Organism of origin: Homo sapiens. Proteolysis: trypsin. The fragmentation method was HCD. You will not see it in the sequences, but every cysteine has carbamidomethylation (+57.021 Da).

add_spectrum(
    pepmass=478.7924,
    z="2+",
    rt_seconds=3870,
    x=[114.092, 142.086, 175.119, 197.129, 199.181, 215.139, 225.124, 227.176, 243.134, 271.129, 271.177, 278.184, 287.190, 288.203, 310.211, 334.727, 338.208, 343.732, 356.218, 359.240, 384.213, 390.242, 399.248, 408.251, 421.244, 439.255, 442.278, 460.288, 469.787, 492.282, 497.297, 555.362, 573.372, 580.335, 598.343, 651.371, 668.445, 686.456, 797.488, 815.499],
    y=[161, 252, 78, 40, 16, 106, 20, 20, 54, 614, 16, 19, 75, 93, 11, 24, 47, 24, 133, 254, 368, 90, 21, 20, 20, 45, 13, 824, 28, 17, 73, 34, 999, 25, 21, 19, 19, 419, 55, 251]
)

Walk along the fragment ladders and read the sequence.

The neutral mass of the precursor (m/z 478.7924, 2+) is 955.570 Da.

y ladder, starting at 19.018 for water plus a proton, read from the C-terminus:
y1 175.119: +156.101 = R
y2 288.203: +113.084 = L/I
y3 359.240: +71.037 = A
y4 460.288: +101.048 = T
y5 573.372: +113.084 = L/I
y6 686.456: +113.084 = L/I
y7 815.499: +129.043 = E
The gap from the last y ion to the whole peptide (MH+) is 141.08, which corresponds to V with the terminal +42.01

The b-ion series, read from the N-terminus, with a start of 1.007 (one proton):
b1 142.086: +141.079 = V with the terminal +42.01
b2 271.129: +129.043 = E
b3 384.213: +113.084 = L/I
b4 497.297: +113.084 = L/I
b5 598.343: +101.046 = T
From the final b ion to the whole peptide (MH+ minus water): 340.22 = a stretch of undetermined residues

The spectrum is assigned to (+42.01)-VEILTALR, calculated mass 955.570 Da. The steps do not tell L from I, so the letters chosen there are not shown by the ladders.

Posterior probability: 99%
Explained peaks:
| m/z | ion |
|---|---|
| 114.092 | a1 |
| 142.086 | b1 |
| 175.119 | y1 |
| 197.129 | internal LT-H2O |
| 199.181 | internal IL-CO |
| 215.139 | internal LT |
| 227.176 | internal IL |
| 243.134 | a2 |
| 271.129 | b2 |
| 271.177 | y2-NH3 |
| 278.184 | y5-H2O++ |
| 287.190 | y5++ |
| 288.203 | y2 |
| 334.727 | y6-H2O++ |
| 343.732 | y6++ |
| 356.218 | a3 |
| 359.240 | y3 |
| 384.213 | b3 |
| 399.248 | y7-H2O++ |
| 408.251 | y7++ |
| 442.278 | y4-H2O |
| 460.288 | y4 |
| 469.787 | precursor-H2O++ |
| 497.297 | b4 |
| 555.362 | y5-H2O |
| 573.372 | y5 |
| 580.335 | b5-H2O |
| 598.343 | b5 |
| 651.371 | b6-H2O |
| 668.445 | y6-H2O |
| 686.456 | y6 |
| 797.488 | y7-H2O |
| 815.499 | y7 |